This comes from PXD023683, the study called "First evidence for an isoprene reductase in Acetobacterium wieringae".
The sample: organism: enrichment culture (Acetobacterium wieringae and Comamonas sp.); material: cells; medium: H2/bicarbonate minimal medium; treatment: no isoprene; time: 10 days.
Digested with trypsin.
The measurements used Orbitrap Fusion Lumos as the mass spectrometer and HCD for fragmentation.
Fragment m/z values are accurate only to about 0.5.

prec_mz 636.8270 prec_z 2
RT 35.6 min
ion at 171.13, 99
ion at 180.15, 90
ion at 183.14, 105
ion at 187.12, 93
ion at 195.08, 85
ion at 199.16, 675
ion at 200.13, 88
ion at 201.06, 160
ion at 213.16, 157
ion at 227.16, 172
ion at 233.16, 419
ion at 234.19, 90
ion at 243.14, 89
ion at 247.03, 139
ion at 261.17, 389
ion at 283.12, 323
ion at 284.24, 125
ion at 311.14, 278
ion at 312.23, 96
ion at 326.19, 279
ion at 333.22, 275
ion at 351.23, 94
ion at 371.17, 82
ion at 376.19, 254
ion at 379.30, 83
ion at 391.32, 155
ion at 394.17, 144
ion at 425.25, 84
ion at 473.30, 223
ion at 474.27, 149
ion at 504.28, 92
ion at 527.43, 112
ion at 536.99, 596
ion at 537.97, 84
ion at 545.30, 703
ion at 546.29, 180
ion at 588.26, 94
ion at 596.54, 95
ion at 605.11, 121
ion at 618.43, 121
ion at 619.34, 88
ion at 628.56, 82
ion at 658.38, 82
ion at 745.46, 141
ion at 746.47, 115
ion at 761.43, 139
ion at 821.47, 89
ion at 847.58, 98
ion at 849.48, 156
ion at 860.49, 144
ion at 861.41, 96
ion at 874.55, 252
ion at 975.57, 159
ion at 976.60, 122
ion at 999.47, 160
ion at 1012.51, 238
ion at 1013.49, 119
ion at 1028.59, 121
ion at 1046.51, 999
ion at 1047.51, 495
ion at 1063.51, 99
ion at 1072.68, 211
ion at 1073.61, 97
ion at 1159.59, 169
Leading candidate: LLGEDSLPDWK
P(correct): 99%
Modifications: none
Monoisotopic mass: 1271.6398 Da
Precursor mass error: -0.3 ppm
Explained intensity: 35%
Bonds covered: 8 of 10
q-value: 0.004
Interpreted peaks:
ion at 171.13, 99 n/a
ion at 180.15, 90 n/a
ion at 183.14, 105 n/a
ion at 187.12, 93 n/a
ion at 195.08, 85 n/a
ion at 199.16, 675 a2
ion at 200.13, 88 n/a
ion at 201.06, 160 n/a
ion at 213.16, 157 n/a
ion at 227.16, 172 b2
ion at 233.16, 419 n/a
ion at 234.19, 90 n/a
ion at 243.14, 89 n/a
ion at 247.03, 139 n/a
ion at 261.17, 389 n/a
ion at 283.12, 323 n/a
ion at 284.24, 125 b3
ion at 311.14, 278 n/a
ion at 312.23, 96 n/a
ion at 326.19, 279 n/a
ion at 333.22, 275 y2
ion at 351.23, 94 n/a
ion at 371.17, 82 n/a
ion at 376.19, 254 n/a
ion at 379.30, 83 n/a
ion at 391.32, 155 n/a
ion at 394.17, 144 n/a
ion at 425.25, 84 n/a
ion at 473.30, 223 n/a
ion at 474.27, 149 n/a
ion at 504.28, 92 n/a
ion at 527.43, 112 n/a
ion at 536.99, 596 n/a
ion at 537.97, 84 n/a
ion at 545.30, 703 y4
ion at 546.29, 180 y4 13C
ion at 588.26, 94 n/a
ion at 596.54, 95 n/a
ion at 605.11, 121 n/a
ion at 618.43, 121 n/a
ion at 619.34, 88 n/a
ion at 628.56, 82 n/a
ion at 658.38, 82 y5
ion at 745.46, 141 y6
ion at 746.47, 115 n/a
ion at 761.43, 139 n/a
ion at 821.47, 89 n/a
ion at 847.58, 98 n/a
ion at 849.48, 156 n/a
ion at 860.49, 144 y7
ion at 861.41, 96 y7 13C
ion at 874.55, 252 n/a
ion at 975.57, 159 n/a
ion at 976.60, 122 n/a
ion at 999.47, 160 n/a
ion at 1012.51, 238 n/a
ion at 1013.49, 119 n/a
ion at 1028.59, 121 n/a
ion at 1046.51, 999 y9
ion at 1047.51, 495 y9 13C
ion at 1063.51, 99 n/a
ion at 1072.68, 211 n/a
ion at 1073.61, 97 n/a
ion at 1159.59, 169 y10